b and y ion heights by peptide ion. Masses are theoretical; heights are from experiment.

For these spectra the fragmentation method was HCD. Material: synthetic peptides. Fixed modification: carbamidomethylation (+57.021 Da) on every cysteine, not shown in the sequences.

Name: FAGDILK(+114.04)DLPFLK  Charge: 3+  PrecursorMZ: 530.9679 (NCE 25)
147.1128 160 y1
219.1128 400 b2
252.6627 70 y4(2+)
260.1969 70 y2
276.1343 40 b3
309.2047 20 y5(2+)
391.1612 140 b4
407.2653 60 y3
430.2372 90 b7(2+)
487.7871 529 y7(2+)
504.2453 220 b5
504.3181 859 y4
544.3292 230 y8(2+)
600.8712 130 y9(2+)
617.3293 130 b6
617.4021 150 y5
658.3846 90 y10(2+)
686.8954 999 y11(2+)
722.4139 649 y12(2+)
732.4291 739 y6
859.4672 30 b7
974.5670 240 y7
1087.6510 70 y8

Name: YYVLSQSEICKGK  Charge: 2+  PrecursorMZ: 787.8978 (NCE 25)
147.1128 30 y1
204.1343 180 y2
327.1339 999 b2
332.2292 110 y3
426.2024 649 b3
475.2422 20 y8(2+)
492.2599 190 y4
518.7582 60 y9(2+)
539.2864 90 b4
575.3002 250 y10(2+)
605.3439 100 y5
624.8345 519 y11(2+)
626.3184 50 b5
706.3661 140 y12(2+)
734.3865 80 y6
754.3770 30 b6
821.4186 270 y7
841.4091 20 b7
949.4772 170 y8
970.4517 40 b8
1036.5092 719 y9
1083.5356 30 b9
1149.5933 539 y10
1243.5664 20 b10
1248.6616 260 y11
1371.6613 20 b11
1428.6827 10 b12

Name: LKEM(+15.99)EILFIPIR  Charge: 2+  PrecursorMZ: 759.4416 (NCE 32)
175.1190 519 y1
242.1863 420 b2
288.2030 50 y2
371.2289 270 b3
385.2558 999 y3
498.3398 320 y4
518.2643 50 b4
645.4083 669 y5
647.3069 140 b5
702.8996 579 y11(2+)
758.4923 979 y6
760.3909 160 b6
871.5764 500 y7
873.4750 100 b7
1000.6190 529 y8
1020.5435 100 b8
1133.6274 140 b9
1147.6544 220 y9
1276.6970 490 y10

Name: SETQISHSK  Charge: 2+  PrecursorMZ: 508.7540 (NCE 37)
147.1128 230 y1
217.0819 999 b2
234.1448 420 y2
318.1296 110 b3
371.2037 450 y3
400.7167 90 y7(2+)
458.2358 739 y4
571.3198 719 y5
699.3784 230 y6
800.4261 679 y7

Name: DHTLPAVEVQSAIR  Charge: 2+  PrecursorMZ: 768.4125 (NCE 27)
175.1190 20 y1
253.0931 250 b2
354.1408 240 b3
467.2249 200 b4
535.3036 30 y10(2+)
635.3148 10 b6
673.3992 20 y6
710.8990 30 y13(2+)
734.3832 20 b7
802.4418 40 y7
901.5101 30 y8
972.5472 30 y9
1069.6000 999 y10
1182.6841 140 y11
1283.7318 140 y12

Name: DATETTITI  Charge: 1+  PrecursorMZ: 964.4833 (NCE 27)
233.1496 450 y2
288.1190 649 b3
417.1616 999 b4
518.2093 549 b5
619.2570 699 b6
732.3410 400 b7
833.3887 549 b8

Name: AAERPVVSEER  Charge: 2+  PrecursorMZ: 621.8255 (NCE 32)
143.0815 100 b2
175.1190 470 y1
272.1241 40 b3
304.1616 999 y2
408.2165 80 y7(2+)
428.2252 360 b4
433.2041 20 y3
486.2671 330 y8(2+)
520.2361 90 y4
550.7884 30 y9(2+)
619.3046 100 y5
624.3464 60 b6
718.3730 40 y6
723.4148 150 b7
810.4468 90 b8
815.4258 809 y7
939.4894 699 b9
1068.5320 260 b10

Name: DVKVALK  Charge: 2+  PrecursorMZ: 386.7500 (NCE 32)
147.1128 666 y1
215.1026 117 b2
260.1969 283 y2
279.7023 166 y5(2+)
329.2365 383 y6(2+)
331.2340 466 y3
343.1976 67 b3
430.3024 816 y4
442.2660 183 b4
513.3031 266 b5
558.3973 999 y5
626.3872 50 b6
657.4658 33 y6

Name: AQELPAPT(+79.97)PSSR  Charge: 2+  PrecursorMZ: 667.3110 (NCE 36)
175.1190 190 y1
200.1030 999 b2
329.1456 909 b3
349.1830 110 y3
362.6549 140 y6(2+)
446.2358 889 y4
446.6999 50 y8(2+)
724.3026 150 y6
892.3924 360 y8

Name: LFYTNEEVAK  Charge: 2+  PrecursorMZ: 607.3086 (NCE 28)
147.1128 50 y1
218.1499 50 y2
261.1598 320 b2
317.2183 40 y3
424.2231 10 b3
446.2609 40 y4
477.2324 50 y8(2+)
575.3035 40 y5
689.3464 160 y6
790.3941 400 y7
953.4575 999 y8
1100.5259 170 y9

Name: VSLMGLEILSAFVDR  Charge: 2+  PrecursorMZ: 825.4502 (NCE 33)
175.1190 519 y1
187.1077 140 b2
290.1459 90 y2
300.1918 160 b3
389.2143 50 y3
488.2537 30 b5
536.2827 180 y4
601.3378 20 b6
607.3198 210 y5
694.3519 609 y6
730.3804 40 b7
807.4359 769 y7
920.5200 689 y8
1049.5626 869 y9
1162.6466 250 y10
1219.6681 999 y11
1350.7086 320 y12
1463.7926 30 y13
1550.8247 20 y14